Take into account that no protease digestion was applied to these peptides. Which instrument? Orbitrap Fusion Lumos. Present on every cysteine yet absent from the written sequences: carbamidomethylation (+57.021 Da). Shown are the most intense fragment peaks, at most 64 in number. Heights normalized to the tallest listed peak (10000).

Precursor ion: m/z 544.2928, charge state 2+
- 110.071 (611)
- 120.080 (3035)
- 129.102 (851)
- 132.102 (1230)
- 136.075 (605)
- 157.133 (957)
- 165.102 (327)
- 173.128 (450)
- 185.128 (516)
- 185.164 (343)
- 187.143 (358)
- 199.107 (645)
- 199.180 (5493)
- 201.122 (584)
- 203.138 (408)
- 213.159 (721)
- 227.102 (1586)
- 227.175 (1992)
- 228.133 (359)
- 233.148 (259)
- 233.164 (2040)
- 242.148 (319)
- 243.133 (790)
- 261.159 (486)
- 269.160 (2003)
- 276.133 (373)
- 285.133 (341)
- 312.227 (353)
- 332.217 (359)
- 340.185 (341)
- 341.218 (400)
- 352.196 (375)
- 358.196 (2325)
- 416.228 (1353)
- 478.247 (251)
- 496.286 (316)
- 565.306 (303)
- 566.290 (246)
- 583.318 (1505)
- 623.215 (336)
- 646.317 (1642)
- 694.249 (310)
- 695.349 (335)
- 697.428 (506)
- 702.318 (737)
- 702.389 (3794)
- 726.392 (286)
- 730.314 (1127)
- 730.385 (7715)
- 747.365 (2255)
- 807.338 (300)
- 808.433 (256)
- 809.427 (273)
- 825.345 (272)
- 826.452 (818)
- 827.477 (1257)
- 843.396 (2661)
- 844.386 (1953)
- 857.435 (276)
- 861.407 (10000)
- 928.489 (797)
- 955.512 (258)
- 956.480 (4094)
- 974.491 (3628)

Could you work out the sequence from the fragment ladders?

The neutral mass of the precursor (m/z 544.2928, 2+) is 1086.571 Da.

y series, C-terminal end first, starting from the mass of water plus a proton (19.018):
y1 132.102: +113.084 = L/I
y2 269.160: +137.058 = H
y3 416.228: +147.068 = F
y5 646.317: +230.089 = perhaps E + T, or M + V (order unknown)
y6 747.365: +101.048 = T
y7 861.407: +114.042 = N
y8 974.491: +113.084 = L/I
Remaining mass between the last y ion and MH+: 113.09 = L/I

b ladder, starting at 1.007 for a proton, read from the N-terminus:
b2 227.175: +226.168 = perhaps L/I + L/I
b3 341.218: +114.043 = N
b? 956.480: +615.262 = a gap that this step does not resolve
Whole peptide (MH+, less water) minus the last b ion: 113.09 = L/I

So far the sequence reads LLNT<230.089>FHL, with masses in place of the unread parts. Leu and Ile weigh the same, so both are written L.

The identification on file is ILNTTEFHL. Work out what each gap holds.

TE accounts for the 230.089 gap (calc. 230.090).
The whole peptide comes to 1086.571 Da, against 1086.571 measured.

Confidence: confident
What each peak is: [(132.10, "y1 +L"), (269.16, "y2 +H"), (416.23, "y3 +F"), (646.32, "y5 +TE"), (747.37, "y6 +T"), (861.41, "y7 +N"), (974.49, "y8 +L"), (227.18, "b2 +IL"), (341.22, "b3 +N"), (956.48, "b8"), (843.40, "y7-H2O"), (844.39, "y7-NH3"), (199.18, "a2"), (928.49, "a8"), (228.13, "internal-LN"), (285.13, "internal-FH"), (110.07, "imm H"), (120.08, "imm F")]